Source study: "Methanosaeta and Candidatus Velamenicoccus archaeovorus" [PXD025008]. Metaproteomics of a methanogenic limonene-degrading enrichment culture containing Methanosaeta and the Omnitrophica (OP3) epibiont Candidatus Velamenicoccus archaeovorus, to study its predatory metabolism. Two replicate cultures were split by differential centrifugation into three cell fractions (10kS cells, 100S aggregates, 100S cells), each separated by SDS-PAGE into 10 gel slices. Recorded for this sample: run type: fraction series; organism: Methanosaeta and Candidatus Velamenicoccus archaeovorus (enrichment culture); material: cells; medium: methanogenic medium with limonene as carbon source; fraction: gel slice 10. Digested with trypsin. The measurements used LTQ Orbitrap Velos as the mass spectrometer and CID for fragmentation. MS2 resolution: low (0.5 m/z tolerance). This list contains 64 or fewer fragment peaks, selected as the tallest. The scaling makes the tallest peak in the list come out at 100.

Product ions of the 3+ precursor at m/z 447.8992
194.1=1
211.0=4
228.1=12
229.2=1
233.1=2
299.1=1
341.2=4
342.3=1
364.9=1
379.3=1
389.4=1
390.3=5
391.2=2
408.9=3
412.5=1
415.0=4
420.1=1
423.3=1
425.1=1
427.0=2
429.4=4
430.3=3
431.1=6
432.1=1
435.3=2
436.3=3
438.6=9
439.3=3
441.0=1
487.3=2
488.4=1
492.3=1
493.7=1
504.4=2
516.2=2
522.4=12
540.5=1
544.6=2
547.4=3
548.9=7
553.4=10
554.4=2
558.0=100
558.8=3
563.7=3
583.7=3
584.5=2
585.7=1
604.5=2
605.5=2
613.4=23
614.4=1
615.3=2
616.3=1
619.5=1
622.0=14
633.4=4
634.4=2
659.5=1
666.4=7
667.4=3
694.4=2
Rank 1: VQAGEELVHTMK
Confidence in the match: 99%
Elemental formula: C57H96N16O19S
Calculated mass: 1340.6758 Da
Bond coverage: 6 of 11
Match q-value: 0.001
Order not shown by the fragments: G4-E5, E6-L7, H9-K12
Fragment annotation: 516.2: y4 | 615.3: y5 | 429.4: y7^2 | 522.4: y9^2 | 558.0: y10^2 | 622.0: y11^2 | 228.1: b2 | 616.3: y5 M+1